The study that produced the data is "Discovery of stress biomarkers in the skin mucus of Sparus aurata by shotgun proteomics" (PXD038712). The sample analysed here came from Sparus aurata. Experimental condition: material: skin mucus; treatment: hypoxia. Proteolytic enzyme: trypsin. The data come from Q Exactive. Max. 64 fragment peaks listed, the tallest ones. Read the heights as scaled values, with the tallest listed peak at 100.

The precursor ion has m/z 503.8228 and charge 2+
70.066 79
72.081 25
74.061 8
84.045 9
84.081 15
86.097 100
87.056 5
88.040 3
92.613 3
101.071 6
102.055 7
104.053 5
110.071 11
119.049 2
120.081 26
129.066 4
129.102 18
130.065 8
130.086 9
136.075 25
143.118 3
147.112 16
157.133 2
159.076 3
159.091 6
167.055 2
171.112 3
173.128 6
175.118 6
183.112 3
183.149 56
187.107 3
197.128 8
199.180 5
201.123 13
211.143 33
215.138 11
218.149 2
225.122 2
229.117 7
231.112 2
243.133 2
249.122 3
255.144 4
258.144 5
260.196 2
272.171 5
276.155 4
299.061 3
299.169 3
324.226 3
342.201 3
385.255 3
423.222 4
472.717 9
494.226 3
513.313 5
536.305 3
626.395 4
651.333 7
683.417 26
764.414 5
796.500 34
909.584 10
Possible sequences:
* PLLGLQLPR | 99%
PTMs: none; Molecular formula: C47H83N13O11; Backbone bonds with an ion: 8 of 8; From protein: TBC1 domain family member 23 (TBC1D23, A0A671W6L2); Neutral mass: 1005.631 Da
Peak identities: {"Imm-L/I": 86.097, "Imm-P": 70.066, "a2": 183.149, "y7": 796.500, "b2": 211.143, "y6": 683.417, "y8": 909.584, "Imm-Q-NH3": 84.045, "Imm-Q": 101.071, "y1": 175.118, "y4": 513.313, "y2": 272.171, "y2-NH3": 255.144, "y5": 626.395, "LG-CO internal": 143.118, "y3": 385.255, "LG internal": 171.112, "GLQ internal": 299.169, "b3": 324.226}